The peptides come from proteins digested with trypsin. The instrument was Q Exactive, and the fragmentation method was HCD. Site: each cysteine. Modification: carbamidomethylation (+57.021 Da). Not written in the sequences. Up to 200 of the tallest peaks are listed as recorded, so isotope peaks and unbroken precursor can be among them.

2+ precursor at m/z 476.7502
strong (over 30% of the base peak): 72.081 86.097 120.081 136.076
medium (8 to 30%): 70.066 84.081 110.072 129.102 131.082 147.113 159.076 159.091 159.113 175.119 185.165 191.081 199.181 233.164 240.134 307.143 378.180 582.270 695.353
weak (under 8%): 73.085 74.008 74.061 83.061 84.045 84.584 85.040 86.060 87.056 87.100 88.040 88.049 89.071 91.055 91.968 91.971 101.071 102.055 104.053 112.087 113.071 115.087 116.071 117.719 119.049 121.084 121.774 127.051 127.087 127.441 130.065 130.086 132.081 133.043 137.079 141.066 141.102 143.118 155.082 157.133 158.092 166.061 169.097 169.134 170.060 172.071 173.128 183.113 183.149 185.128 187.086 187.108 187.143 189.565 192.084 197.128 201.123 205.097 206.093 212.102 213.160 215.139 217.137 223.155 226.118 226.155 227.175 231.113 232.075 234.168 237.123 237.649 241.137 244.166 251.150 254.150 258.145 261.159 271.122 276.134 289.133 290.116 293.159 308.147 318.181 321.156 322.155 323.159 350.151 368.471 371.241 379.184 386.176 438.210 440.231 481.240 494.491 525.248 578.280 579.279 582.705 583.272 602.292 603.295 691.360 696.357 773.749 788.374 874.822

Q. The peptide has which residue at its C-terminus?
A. Lysine (K)

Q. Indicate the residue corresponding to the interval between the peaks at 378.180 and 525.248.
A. Observed 147.068, residue mass 147.068, matched to phenylalanine (F).

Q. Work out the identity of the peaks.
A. 147.113 [y1] | 307.143 [y2] | 378.180 [y3] | 525.248 [y4] | 582.270 [y5] | 695.353 [y6] | 159.076 [b2] | 258.145 [b3] | 129.102 [y1-18] | 130.086 [y1-17] | 289.133 [y2-18] | 290.116 [y2-17] | 141.066 [b2-18] | 240.134 [b3-18] | 788.374 [b8-18] | 131.082 [a2] | 159.113 [internal SV-28] | 169.097 [internal SV-18] | 185.165 [internal VL-28] | 187.108 [internal SV] | 205.097 [internal GF] | 213.160 [internal VL] | 232.075 [internal AC] | 276.134 [internal GFA] | 318.181 [internal LGF] | 72.081 [imm. V] | 84.081 [imm. K-17] | 86.097 [imm. L/I] | 120.081 [imm. F] | 133.043 [imm. C(cam)] | 73.085 [imm. V isotope] | 87.100 [imm. L/I isotope] | 121.084 [imm. F isotope] | 241.137 [b3-18 isotope] | 308.147 [y2 isotope] | 379.184 [y3 isotope] | 583.272 [y5 isotope] | 696.357 [y6 isotope]

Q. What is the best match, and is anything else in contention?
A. ASVLGFACK, high, 99%

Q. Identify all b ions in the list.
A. b2 and b3.

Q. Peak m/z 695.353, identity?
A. Ion y6 is the peak at m/z 695.353: the last 6 residues (LGFACK), charge 1+.